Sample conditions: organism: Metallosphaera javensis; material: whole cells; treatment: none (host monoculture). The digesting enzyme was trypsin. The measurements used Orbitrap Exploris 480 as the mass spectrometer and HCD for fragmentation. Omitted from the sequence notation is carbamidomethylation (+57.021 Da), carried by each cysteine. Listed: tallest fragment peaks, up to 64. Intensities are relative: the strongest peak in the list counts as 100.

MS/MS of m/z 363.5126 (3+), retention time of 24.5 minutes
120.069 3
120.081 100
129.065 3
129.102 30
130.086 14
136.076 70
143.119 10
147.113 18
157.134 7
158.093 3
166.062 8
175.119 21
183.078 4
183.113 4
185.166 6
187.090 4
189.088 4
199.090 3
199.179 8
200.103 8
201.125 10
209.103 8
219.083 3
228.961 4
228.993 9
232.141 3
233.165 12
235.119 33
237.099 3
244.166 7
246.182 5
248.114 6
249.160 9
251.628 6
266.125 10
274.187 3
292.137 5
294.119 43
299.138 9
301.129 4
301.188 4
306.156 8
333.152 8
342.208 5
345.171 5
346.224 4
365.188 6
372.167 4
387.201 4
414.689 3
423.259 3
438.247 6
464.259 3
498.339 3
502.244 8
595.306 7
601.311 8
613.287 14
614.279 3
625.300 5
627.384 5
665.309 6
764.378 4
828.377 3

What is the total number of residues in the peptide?
8 residues long.

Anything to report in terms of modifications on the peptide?
Yes, the peptide has oxidation on M7.

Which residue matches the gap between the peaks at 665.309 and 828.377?
The match is tyrosine (Y): gap 163.068, residue mass 163.063.

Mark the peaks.
147.113 (y1 +K) | 365.188 (y3 +AM(ox)) | 502.244 (y4 +H) | 251.628 (y4(2+)) | 665.309 (y5 +Y) | 333.152 (y5(2+)) | 828.377 (y6 +Y) | 414.689 (y6(2+)) | 129.102 (y1-18) | 130.086 (y1-17) | 301.188 (y3-64) | 438.247 (y4-64) | 601.311 (y5-64) | 764.378 (y6-64) | 233.165 (a2) | 372.167 (int. YHA) | 120.081 (imm. F) | 136.076 (imm. Y)

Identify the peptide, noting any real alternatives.
FIYYHAM(ox)K
Estimated probability: 0.99

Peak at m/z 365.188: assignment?
m/z 365.188 is identified as y3, representing the last 3 residues (AMK), charge 1+.

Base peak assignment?
m/z 120.081 is assigned as imm. F, that is, the immonium ion of phenylalanine.

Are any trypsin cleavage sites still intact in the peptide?
No site was missed.